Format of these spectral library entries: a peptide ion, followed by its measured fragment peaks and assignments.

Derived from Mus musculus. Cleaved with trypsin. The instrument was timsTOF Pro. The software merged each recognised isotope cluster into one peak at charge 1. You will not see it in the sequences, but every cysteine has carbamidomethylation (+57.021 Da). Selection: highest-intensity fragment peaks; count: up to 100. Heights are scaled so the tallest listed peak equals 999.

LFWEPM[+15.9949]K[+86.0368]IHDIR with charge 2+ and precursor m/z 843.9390
245.1004 Th, 17;
306.1597 Th, 14;
426.9347 Th, 12;
494.2751 Th, 14;
540.2991 Th, 22 "y4";
548.2858 Th, 20 "a4";
556.3007 Th, 91 "y8^2";
576.2836 Th, 31 "b4";
653.3656 Th, 17 "y5";
654.3851 Th, 14;
682.3870 Th, 15;
689.2737 Th, 10;
697.3484 Th, 12;
712.4341 Th, 12;
713.8611 Th, 36 "y10^2";
746.3777 Th, 17;
760.3962 Th, 11;
779.3422 Th, 18;
787.3909 Th, 19 "y11^2";
788.3890 Th, 27;
791.4083 Th, 25;
791.4950 Th, 11;
792.9164 Th, 12;
824.3901 Th, 11;
845.5710 Th, 11;
845.8893 Th, 16;
867.5024 Th, 26 "y6";
888.4362 Th, 12;
889.4275 Th, 12;
1047.5922 Th, 16 "y8-CH4SO";
1049.6056 Th, 29;
1111.5901 Th, 155 "y8";
1113.5822 Th, 31;
1139.5179 Th, 15;
1158.6385 Th, 11;
1241.5988 Th, 12;
1242.6447 Th, 24;
1427.7308 Th, 62;
1622.8872 Th, 71;
1686.8701 Th, 999 "prec"
Estimated confidence: 0.90

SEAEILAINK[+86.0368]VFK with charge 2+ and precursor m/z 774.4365
217.0807 Th, 23 "b2";
288.1176 Th, 70 "b3";
294.1799 Th, 38 "y2";
314.1718 Th, 28 "int(AEI)";
389.1654 Th, 50 "a4";
393.2489 Th, 46 "y3";
401.2033 Th, 14;
417.1597 Th, 345 "b4";
427.2533 Th, 44 "int(AEIL)";
484.2424 Th, 18;
499.2945 Th, 12;
502.2494 Th, 117 "a5";
512.2315 Th, 96 "b5-H2O";
513.2995 Th, 16 "int(AINK[+86.0368])";
514.2866 Th, 17;
530.2440 Th, 475 "b5";
536.2623 Th, 10;
556.2940 Th, 16;
566.3525 Th, 15;
583.2676 Th, 26;
598.3012 Th, 22;
601.2818 Th, 93;
607.3799 Th, 64 "y4";
612.3726 Th, 18;
615.3337 Th, 60 "a6";
625.3183 Th, 110 "b6-H2O";
628.3364 Th, 15;
643.3276 Th, 362 "b6";
669.3441 Th, 15;
686.3717 Th, 38 "a7";
696.3547 Th, 68 "b7-H2O";
714.3647 Th, 362 "b7";
721.4225 Th, 461 "y5";
751.4117 Th, 10;
765.3519 Th, 14;
769.3451 Th, 14;
776.4193 Th, 17;
809.4375 Th, 22 "b8-H2O";
827.4500 Th, 139 "b8";
834.5056 Th, 553 "y6";
838.5364 Th, 12;
845.4753 Th, 12;
888.5175 Th, 12 "y7-NH3";
905.5443 Th, 999 "y7";
941.4901 Th, 26 "b9";
1018.6280 Th, 825 "y8";
1131.7113 Th, 209 "y9";
1155.6228 Th, 17 "b10";
1254.6897 Th, 15 "b11";
1255.7101 Th, 22;
1260.7523 Th, 80 "y10";
1331.7936 Th, 111 "y11";
1417.7629 Th, 12;
1517.7208 Th, 77;
1529.8466 Th, 78;
1547.7374 Th, 355;
1547.8582 Th, 657 "prec";
1551.9810 Th, 11
Estimated confidence: 0.90